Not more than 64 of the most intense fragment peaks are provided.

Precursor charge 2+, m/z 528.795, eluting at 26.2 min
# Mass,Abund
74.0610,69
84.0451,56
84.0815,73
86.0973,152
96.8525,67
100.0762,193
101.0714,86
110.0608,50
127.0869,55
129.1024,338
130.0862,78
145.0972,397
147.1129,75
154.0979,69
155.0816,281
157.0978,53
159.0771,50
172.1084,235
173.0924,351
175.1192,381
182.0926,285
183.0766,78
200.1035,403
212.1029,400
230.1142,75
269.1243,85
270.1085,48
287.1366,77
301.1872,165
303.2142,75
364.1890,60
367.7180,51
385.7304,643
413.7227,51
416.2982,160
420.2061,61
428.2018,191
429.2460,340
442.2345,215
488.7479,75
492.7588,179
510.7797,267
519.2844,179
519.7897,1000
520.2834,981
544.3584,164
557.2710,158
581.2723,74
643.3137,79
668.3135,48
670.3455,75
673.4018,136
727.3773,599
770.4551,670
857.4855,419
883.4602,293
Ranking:
1. QASPEQIKR, probability 99%
Molecular formula: C44H77N15O15 | Monoisotopic mass: 1055.5724 Da | Matched intensity: 55% | Bond coverage: 7 of 8 | From protein: Toluene tolerance protein (PA4453, Q9HVW4) | Taxon: Pseudomonas aeruginosa | Neutral mass: 1055.575 Da | Order taken from the database: Q1-A2
Peaks accounted for:
imm(E-H2O): 84.05
imm(K-NH3): 84.08
imm(L/I): 86.10
a(1): 101.07
int. AS: 159.08
a(2): 172.11
y(1): 175.12
b(2)-H2O: 182.09
b(2)-NH3: 183.08
b(2): 200.10
b(3)-H2O: 269.12
b(3)-NH3: 270.11
b(3): 287.14
y(2): 303.21
y(6)^2: 385.73
y(3): 416.30
y(7)^2: 429.25
parent-H2O^2: 519.79
parent-NH3^2: 520.28
y(4): 544.36
y(5): 673.40
y(6): 770.46
y(7): 857.49
Another precursor seems to contribute: ATGVGLHSGEK/2 at m/z 528.28, with y(1) 147.11, b(2) 173.09, b(3) 230.11, y(5) 557.27, y(7) 727.38, y(9) 883.46

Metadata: The sample analysed here came from Pseudomonas aeruginosa PAO1. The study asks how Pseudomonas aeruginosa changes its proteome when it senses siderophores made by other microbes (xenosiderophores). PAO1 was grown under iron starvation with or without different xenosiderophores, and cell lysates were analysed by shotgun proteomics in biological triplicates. Digestion of the proteins employed trypsin. Instrument = Q Exactive.